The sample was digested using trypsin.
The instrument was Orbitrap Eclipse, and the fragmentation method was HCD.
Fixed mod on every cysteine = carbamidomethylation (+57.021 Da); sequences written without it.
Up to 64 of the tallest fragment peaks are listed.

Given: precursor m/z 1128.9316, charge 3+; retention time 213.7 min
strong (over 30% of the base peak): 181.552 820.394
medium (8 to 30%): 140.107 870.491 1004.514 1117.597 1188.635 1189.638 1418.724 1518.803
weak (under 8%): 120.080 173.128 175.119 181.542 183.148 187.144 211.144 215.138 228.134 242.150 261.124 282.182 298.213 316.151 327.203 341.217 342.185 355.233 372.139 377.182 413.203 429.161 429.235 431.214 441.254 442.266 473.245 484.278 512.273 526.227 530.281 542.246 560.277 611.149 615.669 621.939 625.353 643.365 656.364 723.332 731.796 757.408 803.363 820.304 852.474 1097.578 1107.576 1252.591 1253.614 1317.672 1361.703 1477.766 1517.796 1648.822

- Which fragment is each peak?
  175.119 y1, 473.245 y5, 560.277 y6, 820.394 y8, 1004.514 y9, 1117.597 y10, 1188.635 y11, 1317.672 y12, 1418.724 y13, 1517.796 y14, 1648.822 y15, 215.138 b2, 431.214 b4, 530.281 b5, 643.365 b6, 757.408 b7, 870.491 b8, 803.363 y8-NH3, 413.203 b4-H2O, 512.273 b5-H2O, 625.353 b6-H2O, 852.474 b8-H2O, 187.144 a2, 183.148 PL-CO internal, 211.144 PL internal, 228.134 IN internal, 261.124 PY internal, 282.182 K(prop)P internal, 298.213 LK(prop) internal, 316.151 TDV internal, 327.203 VIN internal, 341.217 INI internal, 342.185 PLM internal, 429.235 ITDV internal, 441.254 PLMV internal, 1189.638 y11 M+1, 1518.803 y14 M+1

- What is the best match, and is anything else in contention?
  TITDVINIGIGGSDLGPLMVTEALK(prop)PYSSGGPR
How sure: very likely

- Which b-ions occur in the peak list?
  b2, b4, b5, b6, b7 and b8.

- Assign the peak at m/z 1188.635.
  The ion y11 gives the peak at m/z 1188.635; it corresponds to the last 11 residues (ALKPYSSGGPR), charge 1+.

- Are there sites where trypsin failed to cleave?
  Missed cleavages: none.